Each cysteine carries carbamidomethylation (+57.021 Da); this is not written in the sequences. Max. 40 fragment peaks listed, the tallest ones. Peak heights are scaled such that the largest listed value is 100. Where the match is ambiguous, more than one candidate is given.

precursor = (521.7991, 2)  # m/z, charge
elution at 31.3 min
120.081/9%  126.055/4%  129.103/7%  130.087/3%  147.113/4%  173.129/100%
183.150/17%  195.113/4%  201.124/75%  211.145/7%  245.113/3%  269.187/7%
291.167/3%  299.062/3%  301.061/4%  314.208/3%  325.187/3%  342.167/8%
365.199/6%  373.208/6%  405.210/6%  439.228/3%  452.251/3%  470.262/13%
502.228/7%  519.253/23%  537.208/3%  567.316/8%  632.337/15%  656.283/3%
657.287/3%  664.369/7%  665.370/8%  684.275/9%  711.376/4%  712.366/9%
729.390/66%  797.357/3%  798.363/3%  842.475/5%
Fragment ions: 147.113 is y(1); 291.167 is y(3); 405.210 is y(4); 519.253 is y(5); 632.337 is y(6); 729.390 is y(7); 365.199 is y(7)++; 842.475 is y(8); 201.124 is b(2); 314.208 is b(3); 129.103 is y(1)-H2O; 130.087 is y(1)-NH3; 502.228 is y(5)-NH3; 711.376 is y(7)-H2O; 712.366 is y(7)-NH3; 173.129 is a(2); 183.150 is int LP-CO; 211.145 is int LP; 325.187 is int PIN; 439.228 is int PINN
First choice: SLLPINNGSK, probability 0.99
PTMs: none | Elemental formula: C45H79N13O15 | Intensity explained: 77% | Backbone bonds with an ion: 7 of 9 | From protein: Sorting nexin-1 (SNX1, Q13596) | Organism: Homo sapiens | Neutral mass: 1041.584 Da | Order not fixed by the main ion series: S1-L2, G8-S9

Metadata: Species sampled: Homo sapiens. Frag. method: HCD.